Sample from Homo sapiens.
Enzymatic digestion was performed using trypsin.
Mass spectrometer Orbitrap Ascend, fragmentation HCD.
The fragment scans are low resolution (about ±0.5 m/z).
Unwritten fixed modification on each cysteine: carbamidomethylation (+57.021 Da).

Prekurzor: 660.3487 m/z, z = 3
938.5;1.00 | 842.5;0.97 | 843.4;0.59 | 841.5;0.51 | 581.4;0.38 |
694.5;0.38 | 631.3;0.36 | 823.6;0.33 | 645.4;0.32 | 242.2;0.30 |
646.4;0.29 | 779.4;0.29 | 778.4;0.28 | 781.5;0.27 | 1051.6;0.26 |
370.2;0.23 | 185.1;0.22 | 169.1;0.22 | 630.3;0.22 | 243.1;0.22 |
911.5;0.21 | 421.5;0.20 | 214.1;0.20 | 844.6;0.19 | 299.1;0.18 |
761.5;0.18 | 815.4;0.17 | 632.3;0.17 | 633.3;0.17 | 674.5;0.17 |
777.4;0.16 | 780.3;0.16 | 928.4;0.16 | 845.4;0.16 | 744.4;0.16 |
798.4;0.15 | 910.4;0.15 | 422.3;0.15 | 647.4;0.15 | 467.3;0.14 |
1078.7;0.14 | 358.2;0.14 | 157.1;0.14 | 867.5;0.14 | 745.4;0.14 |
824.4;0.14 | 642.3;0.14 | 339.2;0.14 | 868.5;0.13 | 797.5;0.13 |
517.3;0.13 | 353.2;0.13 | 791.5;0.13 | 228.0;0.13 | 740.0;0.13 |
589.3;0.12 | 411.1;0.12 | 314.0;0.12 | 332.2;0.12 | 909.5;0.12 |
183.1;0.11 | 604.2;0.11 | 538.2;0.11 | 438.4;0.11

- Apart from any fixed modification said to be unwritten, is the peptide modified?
  Yes. To report: a heavy SILAC label on K18.

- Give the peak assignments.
  938.5 -> y8 | 581.4 -> y5 | 694.5 -> y6 | 823.6 -> y7 | 242.2 -> b5++ | 1051.6 -> y9 | 370.2 -> b4 | 185.1 -> b2 | 299.1 -> b3 | 815.4 -> b8 | 928.4 -> b9 | 467.3 -> y4 | 157.1 -> a2 | 824.4 -> y7 13C | 339.2 -> y3 | 353.2 -> b4-NH3

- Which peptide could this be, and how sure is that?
  ALNALCDGLIDELNQALK[+8.0142]
Confidence in the match: 0.99

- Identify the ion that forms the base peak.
  The peak at m/z 938.5 belongs to y8, i.e. the last 8 residues (DELNQALK), charge 1+.